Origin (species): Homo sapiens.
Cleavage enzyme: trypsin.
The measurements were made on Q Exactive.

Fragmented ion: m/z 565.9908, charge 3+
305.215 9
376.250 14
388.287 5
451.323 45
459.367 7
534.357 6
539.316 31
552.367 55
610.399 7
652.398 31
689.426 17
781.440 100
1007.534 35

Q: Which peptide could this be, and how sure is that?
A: [TMTpro]-AYLEPEHTK[TMTpro], very high, 99%

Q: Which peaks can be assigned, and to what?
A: 305.215 [cleaved tag]; 376.250 [b1]; 451.323 [y1]; 534.357 [y2-H2O]; 539.316 [b2]; 552.367 [y2]; 652.398 [b3]; 689.426 [y3]; 781.440 [b4]; 1007.534 [b6]

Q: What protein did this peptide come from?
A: MOB kinase activator 2 (MOB2, Q70IA6), residues 24 to 32.